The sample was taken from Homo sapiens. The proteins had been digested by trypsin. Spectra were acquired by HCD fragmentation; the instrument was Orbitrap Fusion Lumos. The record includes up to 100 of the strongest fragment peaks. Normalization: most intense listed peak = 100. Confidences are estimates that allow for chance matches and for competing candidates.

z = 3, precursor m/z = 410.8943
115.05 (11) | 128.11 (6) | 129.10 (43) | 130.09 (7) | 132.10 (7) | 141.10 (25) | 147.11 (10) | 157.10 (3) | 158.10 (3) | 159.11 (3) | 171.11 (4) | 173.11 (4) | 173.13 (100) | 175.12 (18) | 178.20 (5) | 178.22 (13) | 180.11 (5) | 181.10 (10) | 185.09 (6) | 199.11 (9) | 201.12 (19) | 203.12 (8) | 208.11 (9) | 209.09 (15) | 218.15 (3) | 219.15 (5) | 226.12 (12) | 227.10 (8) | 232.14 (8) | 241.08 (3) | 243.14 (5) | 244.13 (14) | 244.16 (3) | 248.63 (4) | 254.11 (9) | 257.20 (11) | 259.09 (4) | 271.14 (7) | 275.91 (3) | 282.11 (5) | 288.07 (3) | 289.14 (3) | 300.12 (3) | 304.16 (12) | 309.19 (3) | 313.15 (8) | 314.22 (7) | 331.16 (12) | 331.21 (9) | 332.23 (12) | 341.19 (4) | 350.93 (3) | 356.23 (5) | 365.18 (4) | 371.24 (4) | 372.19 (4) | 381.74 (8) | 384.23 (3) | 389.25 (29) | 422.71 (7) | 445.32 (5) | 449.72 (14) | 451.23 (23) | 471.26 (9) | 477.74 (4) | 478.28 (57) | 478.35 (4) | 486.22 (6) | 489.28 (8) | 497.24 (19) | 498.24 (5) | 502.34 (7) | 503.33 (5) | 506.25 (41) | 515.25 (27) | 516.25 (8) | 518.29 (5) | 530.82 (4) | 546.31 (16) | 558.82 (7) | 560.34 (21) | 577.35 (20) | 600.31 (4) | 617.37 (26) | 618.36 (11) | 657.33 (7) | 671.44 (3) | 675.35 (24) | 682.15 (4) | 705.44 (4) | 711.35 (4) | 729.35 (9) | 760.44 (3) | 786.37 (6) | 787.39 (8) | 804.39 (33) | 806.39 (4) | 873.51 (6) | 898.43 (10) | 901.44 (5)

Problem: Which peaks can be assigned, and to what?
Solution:
mz,ion
147.11,y1
389.25,y2
502.34,y3
617.37,y4
309.19,y4²⁺
244.13,b2
341.19,b3
515.25,b5
729.35,b7
129.10,y1-H2O
130.09,y1-NH3
371.24,y2-H2O
226.12,b2-H2O
227.10,b2-NH3
497.24,b5-H2O
711.35,b7-H2O

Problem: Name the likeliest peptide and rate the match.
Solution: KDPSSVDIK[GG]K 0.99

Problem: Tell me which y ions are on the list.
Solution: y1, y2, y3 and y4.

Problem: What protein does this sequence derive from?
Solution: Tyrosine-protein phosphatase non-receptor type 1 (PTPN1, P18031), residues 239 to 248.

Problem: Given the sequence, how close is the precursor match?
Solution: Calculated m/z 410.8945 implies an error of -0.4 ppm.